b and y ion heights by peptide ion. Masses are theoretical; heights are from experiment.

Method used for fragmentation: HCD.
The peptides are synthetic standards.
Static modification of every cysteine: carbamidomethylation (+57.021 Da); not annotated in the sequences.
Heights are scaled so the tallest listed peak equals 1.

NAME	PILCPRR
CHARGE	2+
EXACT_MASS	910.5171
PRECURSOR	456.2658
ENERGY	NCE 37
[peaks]
175.119, 1.000 = y1 / 211.144, 0.470 = b2 / 324.228, 0.120 = b3 / 351.197, 0.080 = y5^2 / 407.739, 0.060 = y6^2 / 428.273, 0.160 = y3 / 588.303, 0.070 = y4 / 701.388, 0.160 = y5 / 814.472, 0.060 = y6
$$$$

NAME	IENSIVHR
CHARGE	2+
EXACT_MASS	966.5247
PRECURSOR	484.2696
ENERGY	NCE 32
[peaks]
175.119, 0.190 = y1 / 243.134, 0.290 = b2 / 306.185, 0.030 = y5^2 / 312.178, 0.170 = y2 / 357.177, 0.030 = b3 / 363.206, 0.070 = y6^2 / 411.246, 0.330 = y3 / 427.728, 0.060 = y7^2 / 444.209, 0.040 = b4 / 524.330, 0.180 = y4 /
611.362, 0.300 = y5 / 725.405, 1.000 = y6 / 854.448, 0.550 = y7
$$$$

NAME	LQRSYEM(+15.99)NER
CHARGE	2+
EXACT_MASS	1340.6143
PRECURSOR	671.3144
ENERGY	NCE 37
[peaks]
175.119, 1.000 = y1 / 242.150, 0.410 = b2 / 304.162, 0.110 = y2 / 398.251, 0.250 = b3 / 418.204, 0.190 = y3 / 485.283, 0.090 = b4 / 565.240, 0.210 = y4 / 648.346, 0.150 = b5 / 777.389, 0.650 = b6 / 857.346, 0.060 = y6 /
924.424, 0.080 = b7 / 944.378, 0.160 = y7
$$$$

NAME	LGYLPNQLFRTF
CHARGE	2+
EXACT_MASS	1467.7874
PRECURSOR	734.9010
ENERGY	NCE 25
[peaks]
267.134, 0.020 = y2 / 334.176, 0.600 = b3 / 423.235, 0.080 = y3 / 447.260, 0.130 = b4 / 511.775, 0.300 = y8^2 / 568.317, 0.140 = y9^2 / 570.303, 0.080 = y4 / 601.838, 0.030 = b10^2 / 649.848, 0.020 = y10^2 / 652.362, 0.030 = b11^2 /
683.388, 0.060 = y5 / 786.414, 0.020 = b7 / 811.446, 0.030 = y6 / 899.499, 0.020 = b8 / 925.489, 0.040 = y7 / 1022.542, 1.000 = y8 / 1046.567, 0.020 = b9 / 1135.626, 0.070 = y9 / 1202.668, 0.020 = b10 / 1355.711, 0.020 = y11
$$$$

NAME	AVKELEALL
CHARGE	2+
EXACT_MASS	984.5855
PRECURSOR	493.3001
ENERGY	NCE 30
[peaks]
132.102, 0.990 = y1 / 171.113, 0.130 = b2 / 245.186, 0.410 = y2 / 299.208, 0.040 = b3 / 316.223, 0.020 = y3 / 335.692, 0.070 = b6^2 / 371.211, 0.100 = b7^2 / 428.250, 0.110 = b4 / 445.266, 0.010 = y4 / 541.334, 0.150 = b5 /
670.377, 0.280 = b6 / 741.414, 1.000 = b7 / 815.487, 0.160 = y7 / 854.498, 0.240 = b8
$$$$

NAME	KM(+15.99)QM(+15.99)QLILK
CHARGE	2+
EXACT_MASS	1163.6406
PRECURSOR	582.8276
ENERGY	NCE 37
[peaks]
147.113, 1.000 = y1 / 260.197, 0.950 = y2 / 276.138, 0.038 = b2 / 340.149, 0.250 = b5^2 / 373.281, 0.188 = y3 / 396.691, 0.062 = b6^2 / 453.233, 0.038 = b7^2 / 486.365, 0.100 = y4 / 551.232, 0.088 = b4 / 614.424, 0.050 = y5 /
679.290, 0.363 = b5 / 761.459, 0.088 = y6 / 792.374, 0.313 = b6 / 889.518, 0.088 = y7 / 905.458, 0.163 = b7 / 1018.542, 0.013 = b8 / 1036.553, 0.038 = y8
$$$$

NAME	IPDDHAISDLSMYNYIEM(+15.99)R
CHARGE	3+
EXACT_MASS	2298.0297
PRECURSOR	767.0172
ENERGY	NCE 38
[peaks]
175.119, 0.518 = y1 / 211.144, 0.048 = b2 / 322.154, 0.289 = y2 / 325.151, 0.096 = b6^2 / 451.197, 0.422 = y3 / 482.722, 0.313 = b9^2 / 564.281, 0.530 = y4 / 578.257, 0.229 = b5 / 582.780, 0.048 = b11^2 / 649.294, 1.000 = b6 /
727.344, 0.325 = y5 / 762.378, 0.410 = b7 / 841.387, 0.410 = y6 / 849.410, 0.108 = b8 / 964.437, 0.747 = b9 / 987.440, 0.048 = y16^2 / 1004.451, 0.253 = y7 / 1077.521, 0.133 = b10 / 1164.553, 0.253 = b11 / 1295.594, 0.036 = b12
$$$$

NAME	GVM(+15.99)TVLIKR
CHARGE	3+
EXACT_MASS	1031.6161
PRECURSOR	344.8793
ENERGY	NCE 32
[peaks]
157.097, 0.260 = b2 / 175.119, 0.460 = y1 / 208.653, 0.020 = y3^2 / 265.195, 0.130 = y4^2 / 303.214, 0.280 = y2 / 304.133, 0.060 = b3 / 314.729, 0.090 = y5^2 / 365.253, 0.040 = y6^2 / 416.298, 0.480 = y3 / 429.760, 0.050 = b8^2 /
438.770, 0.060 = y7^2 / 529.382, 1.000 = y4 / 628.450, 0.560 = y5 / 729.498, 0.210 = y6
$$$$

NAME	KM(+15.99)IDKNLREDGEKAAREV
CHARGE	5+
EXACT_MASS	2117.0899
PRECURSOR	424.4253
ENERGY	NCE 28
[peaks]
118.086, 0.180 = y1 / 195.114, 0.040 = b3^2 / 252.628, 0.010 = b4^2 / 273.156, 0.200 = y5^2 / 276.138, 0.030 = b2 / 337.203, 0.140 = y6^2 / 339.195, 0.020 = b8^3 / 373.697, 0.020 = b6^2 / 389.222, 0.060 = b3 / 401.725, 0.020 = y7^2 /
403.230, 0.150 = y3 / 420.549, 0.160 = y11^3 / 430.235, 0.350 = y8^2 / 458.244, 0.410 = y12^3 / 474.267, 0.710 = y4 / 482.573, 0.100 = b12^3 / 487.749, 0.050 = y9^2 / 496.258, 1.000 = y13^3 / 504.249, 0.130 = b4 / 525.272, 0.050 = b13^3 /
538.957, 0.120 = y14^3 / 545.304, 0.550 = y5 / 552.270, 0.030 = y10^2 / 577.299, 0.140 = y15^3 / 630.324, 0.030 = b10^2 / 632.344, 0.030 = b5 / 658.835, 0.030 = b11^2 / 673.399, 0.040 = y6 / 723.356, 0.110 = b12^2
$$$$

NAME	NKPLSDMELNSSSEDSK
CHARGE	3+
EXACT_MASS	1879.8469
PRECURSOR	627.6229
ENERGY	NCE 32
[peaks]
147.113, 0.070 = y1 / 234.145, 0.450 = y2 / 243.145, 0.190 = b2 / 328.174, 0.040 = b6^2 / 349.172, 0.230 = y3 / 393.694, 0.020 = b7^2 / 427.180, 0.020 = y8^2 / 453.282, 0.060 = b4 / 458.216, 0.070 = b8^2 / 478.214, 0.120 = y4 /
483.722, 0.010 = y9^2 / 514.758, 0.010 = b9^2 / 540.314, 0.050 = b5 / 548.244, 0.020 = y10^2 / 565.246, 0.370 = y5 / 615.295, 0.020 = b11^2 / 652.278, 0.530 = y6 / 655.341, 0.550 = b6 / 739.310, 0.820 = y7 / 786.381, 0.390 = b7 /
819.862, 0.030 = y15^2 / 853.353, 1.000 = y8 / 915.424, 0.810 = b8 / 966.437, 0.290 = y9 / 1028.508, 0.120 = b9 / 1095.480, 0.070 = y10 / 1142.551, 0.020 = b10 / 1428.579, 0.020 = y13
$$$$

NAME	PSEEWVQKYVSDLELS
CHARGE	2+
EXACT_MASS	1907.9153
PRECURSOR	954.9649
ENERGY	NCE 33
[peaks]
185.092, 0.240 = b2 / 219.134, 0.280 = y2 / 314.135, 0.390 = b3 / 443.177, 1.000 = b4 / 574.275, 0.190 = b9^2 / 629.257, 0.690 = b5 / 724.838, 0.840 = b12^2 / 728.325, 0.720 = b6 / 781.380, 0.120 = b13^2 / 845.902, 0.160 = b14^2 /
856.384, 0.430 = b7 / 984.479, 0.310 = b8 / 1147.542, 0.280 = b9 / 1246.610, 0.350 = b10 / 1448.669, 0.130 = b12
$$$$

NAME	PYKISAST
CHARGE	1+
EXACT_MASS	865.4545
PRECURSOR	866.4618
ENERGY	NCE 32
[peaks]
207.098, 0.020 = y2 / 261.123, 0.590 = b2 / 389.218, 1.000 = b3 / 502.302, 0.980 = b4 / 589.334, 0.260 = b5 / 606.346, 0.290 = y6 / 660.372, 0.380 = b6 / 747.404, 0.250 = b7 / 769.409, 0.070 = y7
$$$$

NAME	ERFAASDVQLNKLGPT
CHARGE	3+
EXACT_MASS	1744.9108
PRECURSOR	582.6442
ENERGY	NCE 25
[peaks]
120.066, 0.030 = y1 / 217.118, 0.280 = y2 / 274.140, 0.130 = y3 / 286.151, 0.020 = b2 / 288.150, 0.010 = b5^2 / 331.666, 0.010 = b6^2 / 371.727, 0.110 = y7^2 / 387.224, 0.070 = y4 / 389.180, 0.220 = b7^2 / 435.756, 0.130 = y8^2 /
438.714, 0.270 = b8^2 / 485.290, 0.040 = y9^2 / 502.743, 0.190 = b9^2 / 504.257, 0.050 = b4 / 515.319, 0.110 = y5 / 559.285, 0.100 = b10^2 / 575.294, 0.100 = b5 / 616.307, 0.020 = b11^2 / 629.362, 0.650 = y6 / 662.326, 0.070 = b6 /
680.354, 0.030 = b12^2 / 736.896, 0.120 = b13^2 / 742.446, 0.640 = y7 / 765.407, 0.200 = b14^2 / 777.353, 1.000 = b7 / 870.504, 0.200 = y8 / 876.421, 0.360 = b8 / 1004.480, 0.220 = b9 / 1117.564, 0.020 = b10 / 1231.607, 0.020 = b11
$$$$

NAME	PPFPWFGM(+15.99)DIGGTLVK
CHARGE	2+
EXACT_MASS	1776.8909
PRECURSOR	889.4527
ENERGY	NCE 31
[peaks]
147.113, 0.600 = y1 / 195.113, 0.200 = b2 / 246.181, 0.700 = y2 / 342.181, 1.000 = b3 / 359.265, 0.233 = y3 / 439.234, 0.133 = b4 / 460.313, 0.100 = y4 / 517.334, 0.100 = y5 / 574.356, 0.333 = y6 / 625.313, 0.267 = b5 /
687.440, 0.500 = y7 / 718.866, 0.633 = y13^2 / 772.382, 0.333 = b6 / 792.400, 0.200 = y14^2 / 802.467, 0.100 = y8 / 829.403, 0.100 = b7 / 840.926, 0.200 = y15^2 / 976.439, 0.133 = b8 / 1006.524, 0.233 = y10 / 1091.466, 0.633 = b9 /
1153.592, 0.233 = y11 / 1204.550, 0.267 = b10 / 1261.571, 0.067 = b11 / 1318.593, 0.067 = b12 / 1419.640, 0.200 = b13 / 1436.724, 0.333 = y13 / 1532.724, 0.100 = b14 / 1583.793, 0.033 = y14
$$$$